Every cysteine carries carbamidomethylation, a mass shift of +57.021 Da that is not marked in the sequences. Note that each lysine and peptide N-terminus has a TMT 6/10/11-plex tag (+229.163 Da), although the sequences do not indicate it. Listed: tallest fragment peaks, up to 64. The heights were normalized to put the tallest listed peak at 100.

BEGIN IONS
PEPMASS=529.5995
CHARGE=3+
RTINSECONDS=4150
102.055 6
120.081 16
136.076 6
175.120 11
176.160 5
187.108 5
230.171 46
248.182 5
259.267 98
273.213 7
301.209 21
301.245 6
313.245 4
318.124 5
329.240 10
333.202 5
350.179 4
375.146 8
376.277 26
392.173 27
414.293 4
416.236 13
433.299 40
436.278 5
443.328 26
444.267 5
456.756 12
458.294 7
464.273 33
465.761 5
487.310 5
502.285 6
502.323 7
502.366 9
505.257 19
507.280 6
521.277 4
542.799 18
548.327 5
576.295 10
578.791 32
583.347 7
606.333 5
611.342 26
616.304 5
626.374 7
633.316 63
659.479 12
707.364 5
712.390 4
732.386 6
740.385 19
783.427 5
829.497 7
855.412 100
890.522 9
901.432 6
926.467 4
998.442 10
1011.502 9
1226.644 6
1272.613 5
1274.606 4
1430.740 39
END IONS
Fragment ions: 175.120 y1 +R, 392.173 y3 +GC, 505.257 y4 +L, 576.295 y5 +A, 633.316 y6 +G, 732.386 y7 +V, 301.209 b1 +A, 464.273 b2 +Y, 611.342 b3 +F, 740.385 b4 +E, 855.412 b5 +D, 1011.502 b7 +VG, 318.124 y2-NH3, 375.146 y3-NH3, 273.213 a1, 436.278 a2, 583.347 a3, 712.390 a4, 102.055 immonium E, 120.081 immonium F, 136.076 immonium Y, 230.171 cleaved tag
Candidate: AYFEDVGALGCR
Confidence: 99%
Modified residues: only the fixed ones | Theoretical neutral mass: 1585.7762 Da | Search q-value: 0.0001 | Protein: Cysteine--tRNA ligase (cysS, Q06752) | Measured neutral mass: 1585.777 Da

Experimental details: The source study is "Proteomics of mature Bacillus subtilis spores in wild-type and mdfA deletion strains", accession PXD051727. Sample species: Bacillus subtilis PY79. Digested with trypsin. Measured on Orbitrap Fusion.